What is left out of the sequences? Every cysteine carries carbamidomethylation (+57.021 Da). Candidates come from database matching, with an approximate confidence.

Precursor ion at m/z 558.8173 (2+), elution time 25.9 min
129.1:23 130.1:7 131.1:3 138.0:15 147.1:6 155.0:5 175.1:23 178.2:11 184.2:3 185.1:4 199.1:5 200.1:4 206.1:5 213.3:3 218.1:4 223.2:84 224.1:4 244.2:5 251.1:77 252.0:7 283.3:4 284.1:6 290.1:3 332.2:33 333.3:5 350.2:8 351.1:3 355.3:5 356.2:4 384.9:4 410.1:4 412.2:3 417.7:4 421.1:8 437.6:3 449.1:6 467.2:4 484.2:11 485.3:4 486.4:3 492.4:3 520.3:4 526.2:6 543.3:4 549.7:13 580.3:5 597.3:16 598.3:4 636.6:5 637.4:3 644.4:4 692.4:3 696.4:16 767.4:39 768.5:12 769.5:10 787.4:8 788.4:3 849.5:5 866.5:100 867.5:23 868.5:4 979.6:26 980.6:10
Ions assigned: y1 +R 175.1; y2 +D 290.1; y4 +GH 484.2; y5 +L 597.3; y6 +V 696.4; y7 +A 767.4; y8 +V 866.5; y9 +L 979.6; b2 +HL 251.1; b3 +V 350.2; b5 +AV 520.3; y3-NH3 410.1; y4-NH3 467.2; y5-NH3 580.3; y8-NH3 849.5; b3-H2O 332.2; a2 223.2; precursor-H2O²⁺ 549.7; y4 13C 485.3; y5 13C 598.3; y7 13C 768.5; y8 13C 867.5; y9 13C 980.6
Candidate: HLVAVLGHDR
Assignment confidence: 99%
PTMs: none | Formula: C49H81N17O13 | Monoisotopic mass: 1115.6200 Da | Precursor error: +0.1 ppm | Matched intensity: 70% | Bonds covered: 8 of 9 | Species: Mycolicibacterium smegmatis

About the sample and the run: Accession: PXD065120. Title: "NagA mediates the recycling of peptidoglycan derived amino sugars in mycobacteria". The sample under study is from Mycolicibacterium smegmatis. Sample details: material: whole cells; medium: Middlebrook 7H9; time: mid-exponential phase (OD600 0.8); genotype: nagA deletion mutant. Digest: trypsin. Source instrument: Orbitrap Fusion. Expect fragment mass errors of up to 0.5 m/z.